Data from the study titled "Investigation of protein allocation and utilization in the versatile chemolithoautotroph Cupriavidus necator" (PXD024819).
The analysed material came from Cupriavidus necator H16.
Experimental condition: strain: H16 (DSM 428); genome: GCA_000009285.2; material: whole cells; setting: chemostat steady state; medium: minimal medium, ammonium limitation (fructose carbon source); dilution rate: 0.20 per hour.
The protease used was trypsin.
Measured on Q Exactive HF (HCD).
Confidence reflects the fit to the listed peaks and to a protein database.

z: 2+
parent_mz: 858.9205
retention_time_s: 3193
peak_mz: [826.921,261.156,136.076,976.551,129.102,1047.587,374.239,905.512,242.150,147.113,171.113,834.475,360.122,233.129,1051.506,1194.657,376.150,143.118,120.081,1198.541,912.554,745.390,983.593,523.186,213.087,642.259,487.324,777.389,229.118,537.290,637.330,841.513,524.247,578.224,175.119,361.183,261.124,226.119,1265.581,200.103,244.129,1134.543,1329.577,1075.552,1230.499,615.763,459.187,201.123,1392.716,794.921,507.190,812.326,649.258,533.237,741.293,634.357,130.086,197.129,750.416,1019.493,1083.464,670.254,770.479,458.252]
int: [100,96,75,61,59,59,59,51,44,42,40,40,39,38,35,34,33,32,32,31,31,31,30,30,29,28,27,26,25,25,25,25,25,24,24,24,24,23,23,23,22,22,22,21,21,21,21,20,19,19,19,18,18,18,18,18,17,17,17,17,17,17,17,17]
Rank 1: YPDM[+15.9949]FAAASLM[+15.9949]ILNK
Assignment confidence: 0.99
Formula: C77H121N17O23S2
Precursor mass error: +0.1 ppm
Measured neutral mass: 1715.826 Da
Peak annotations: 826.92 = prec-CH4SO++, 261.16 = y2, 136.08 = imm(Y), 976.55 = y9, 129.10 = y1-H2O, 1047.59 = y10, 374.24 = y3, 905.51 = y8, 147.11 = y1, 834.48 = y7, 360.12 = internal PDM[+15.9949], 233.13 = a2, 1194.66 = y11, 376.15 = b3, 120.08 = imm(F), 912.55 = y9-CH4SO, 745.39 = y14-CH4SO++, 983.59 = y10-CH4SO, 523.19 = b4, 213.09 = internal PD, 642.26 = a5, 487.32 = y4, 777.39 = y14++, 841.51 = y8-CH4SO, 578.22 = internal PDM[+15.9949]FA, 261.12 = b2, 244.13 = y2-NH3, 459.19 = b4-CH4SO, 201.12 = internal SL, 1392.72 = y13-CH4SO, 507.19 = internal PDM[+15.9949]F, 812.33 = b7, 741.29 = b6, 634.36 = y5, 130.09 = y1-NH3, 670.25 = b5, 770.48 = y7-CH4SO
Looks chimeric with: AVAFM[+15.9949]MDDALLYGER, 2+, precursor 859.40. Ions: 171.11 = b2, 175.12 = y1, 242.15 = b3, 361.18 = y3, 524.25 = y4, 637.33 = y5, 750.42 = y6, 1051.51 = y9, 1329.58 = y11